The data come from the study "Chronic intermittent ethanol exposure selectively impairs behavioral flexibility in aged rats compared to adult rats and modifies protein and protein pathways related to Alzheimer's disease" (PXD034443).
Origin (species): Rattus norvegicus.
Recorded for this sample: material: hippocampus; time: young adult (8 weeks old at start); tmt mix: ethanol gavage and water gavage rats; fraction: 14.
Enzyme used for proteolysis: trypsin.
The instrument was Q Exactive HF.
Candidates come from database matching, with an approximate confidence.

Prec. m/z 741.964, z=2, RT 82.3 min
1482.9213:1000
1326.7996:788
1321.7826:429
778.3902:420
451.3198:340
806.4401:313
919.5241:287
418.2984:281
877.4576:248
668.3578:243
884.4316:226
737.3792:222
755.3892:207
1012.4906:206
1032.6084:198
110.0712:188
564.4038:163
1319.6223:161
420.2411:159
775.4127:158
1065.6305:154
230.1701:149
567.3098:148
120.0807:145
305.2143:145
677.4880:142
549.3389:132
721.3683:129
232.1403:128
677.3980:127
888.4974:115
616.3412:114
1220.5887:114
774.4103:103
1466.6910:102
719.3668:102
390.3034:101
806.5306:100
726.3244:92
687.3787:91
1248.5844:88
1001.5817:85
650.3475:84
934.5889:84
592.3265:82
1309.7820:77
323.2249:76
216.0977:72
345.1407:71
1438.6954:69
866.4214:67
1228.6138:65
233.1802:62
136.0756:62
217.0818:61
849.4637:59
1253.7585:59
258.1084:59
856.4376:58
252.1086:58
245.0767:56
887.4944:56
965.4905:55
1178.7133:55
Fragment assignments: 451.3198 y1, 564.4038 y2, 677.4880 y3, 806.5306 y4, 934.5889 y5, 1065.6305 y6, 418.2984 b1, 549.3389 b2, 677.3980 b3, 806.4401 b4, 919.5241 b5, 1032.6084 b6, 390.3034 a1, 1482.9213 p, 305.2143 cleaved tag
Candidate: [TMTpro]-LMQELLK[TMTpro]
Confidence: 0.99
Modified residues: a TMTpro tag on the N-terminus and a TMTpro tag on K7
Molecular formula: C55[13C]14H121N11[15N]4O17S
Monoisotopic mass: 1481.9137 Da
Bonds covered: 6 of 6
Protein: MMS19 nucleotide excision repair protein (Mms19, M0R6T4)
Residues: 738-744
Precursor neutral mass: 1481.913 Da